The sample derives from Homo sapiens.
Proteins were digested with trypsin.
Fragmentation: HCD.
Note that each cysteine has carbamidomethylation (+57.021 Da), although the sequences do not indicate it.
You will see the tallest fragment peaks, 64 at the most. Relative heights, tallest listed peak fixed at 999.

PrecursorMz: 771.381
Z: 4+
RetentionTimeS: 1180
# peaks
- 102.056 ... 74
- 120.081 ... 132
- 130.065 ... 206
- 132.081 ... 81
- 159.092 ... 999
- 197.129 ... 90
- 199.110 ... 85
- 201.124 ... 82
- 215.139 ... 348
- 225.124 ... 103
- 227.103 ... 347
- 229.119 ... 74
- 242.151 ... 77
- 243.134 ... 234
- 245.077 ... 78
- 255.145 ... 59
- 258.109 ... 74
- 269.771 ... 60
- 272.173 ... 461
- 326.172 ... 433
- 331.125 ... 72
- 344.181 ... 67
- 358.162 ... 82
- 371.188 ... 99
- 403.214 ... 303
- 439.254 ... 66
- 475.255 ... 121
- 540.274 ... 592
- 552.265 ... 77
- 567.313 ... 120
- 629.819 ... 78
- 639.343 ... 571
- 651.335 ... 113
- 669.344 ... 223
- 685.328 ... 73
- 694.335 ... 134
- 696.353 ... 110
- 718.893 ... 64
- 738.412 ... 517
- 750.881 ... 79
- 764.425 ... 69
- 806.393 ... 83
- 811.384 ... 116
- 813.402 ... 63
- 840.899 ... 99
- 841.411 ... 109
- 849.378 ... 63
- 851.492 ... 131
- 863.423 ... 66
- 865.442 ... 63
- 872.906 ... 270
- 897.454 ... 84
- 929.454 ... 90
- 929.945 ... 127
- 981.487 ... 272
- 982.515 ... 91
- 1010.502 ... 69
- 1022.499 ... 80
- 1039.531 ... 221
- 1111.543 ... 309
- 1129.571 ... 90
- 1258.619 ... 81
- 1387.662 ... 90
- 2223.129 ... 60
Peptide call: ELTPEVLQEWLDELEEMM(ox)LVVHMPR
Match confidence: 55%
Not ruled out: ELTPEVLQEWLDELEEM(ox)MLVVHMPR [45%]
Localization is not certain.
Species: Homo sapiens | Precursor neutral mass: 3081.495 Da
Annotated peaks (first sequence): 159.092 W immonium | 540.274 y4 | 639.343 y5 | 738.412 y6 | 272.173 y2 | 326.172 b3-18 | 215.139 a2 | 227.103 int(PE) | 403.214 y3 | 872.906 y14^2 | 243.134 b2 | 669.344 b6 | 1039.531 b9 | 694.335 y11^2 | 851.492 y7 | 567.313 int(PEVLQ) | 651.335 b6-18 | 225.124 b2-18 | 929.454 y15^2 | 1387.662 y11 | 1129.571 y9 | 199.110 int(TP) | 897.454 y15-64^2 | 806.393 y13-18^2 | 201.124 int(EV-28) | 358.162 int(LDE) | 1258.619 y10 | 1022.499 y16^2 | 750.881 y12^2 | 245.077 int(DE) | 629.819 y10^2 | 242.151 int(LQ) | 552.265 b5-18 | 258.109 int(QE) | 229.119 int(EV) | 102.056 a1 | 685.328 y11-18^2 | 764.425 b7-18 | 344.181 b3 | 439.254 int(PEVL) | 255.145 y2-17